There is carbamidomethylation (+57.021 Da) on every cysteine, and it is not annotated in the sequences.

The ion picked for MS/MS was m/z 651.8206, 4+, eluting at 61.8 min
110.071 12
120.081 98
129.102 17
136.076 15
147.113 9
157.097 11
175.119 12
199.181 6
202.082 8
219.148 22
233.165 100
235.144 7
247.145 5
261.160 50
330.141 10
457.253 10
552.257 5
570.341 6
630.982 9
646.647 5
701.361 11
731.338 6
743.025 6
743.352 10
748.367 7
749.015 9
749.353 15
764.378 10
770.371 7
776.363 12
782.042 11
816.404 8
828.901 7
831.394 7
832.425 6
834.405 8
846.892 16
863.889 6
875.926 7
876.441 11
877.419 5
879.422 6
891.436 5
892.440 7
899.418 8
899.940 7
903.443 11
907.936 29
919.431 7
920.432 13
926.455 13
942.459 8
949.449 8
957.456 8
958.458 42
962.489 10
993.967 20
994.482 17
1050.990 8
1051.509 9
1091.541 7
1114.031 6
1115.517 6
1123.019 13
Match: IFVGSNATGTELRHW(+31.99)SDMLANPR
How sure: 85%
Could also be: something unlisted, 15%
Modifications: dioxidation on W15
Molecular formula: C112H174N34O36S
Precursor error: -0.7 ppm
Bonds covered: 14 of 22
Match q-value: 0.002
Observed mass: 2603.253 Da
Order not fixed by the main ion series: I1-F2, G4-S5, L12-W15, D17-M18, A20-P22
Peaks accounted for:
imm H: 110.071
imm F: 120.081
VG-CO internal: 129.102
VG internal: 157.097
y1: 175.119
SN internal: 202.082
FV-CO internal: 219.148
a2: 233.165
FV internal: 247.145
b2: 261.160
GSNA internal: 330.141
y4: 457.253
y9-H2O^2+: 552.257
y5: 570.341
y20^3+: 749.015
y20^3+ 13C: 749.353
y12^2+: 764.378
y21^3+: 782.042
y7: 816.404
y13^2+: 828.901
y14^2+: 879.422
y15-NH3^2+: 899.418
y8: 903.443
y15^2+: 907.936
y16-H2O^2+: 949.449
y16^2+: 958.458
y17^2+: 993.967
y18^2+: 1050.990
y20-H2O^2+: 1114.031
y20^2+: 1123.019

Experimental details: Species in the dataset: Homo sapiens and Mus musculus. Recorded for this sample: strain: C57BL/6; material: cerebellum; genotype: wild type; extract: whole tissue lysate (8 M urea); method: Orbitrap Exploris 480. Proteins were proteolysed with trypsin. Frag. method: HCD.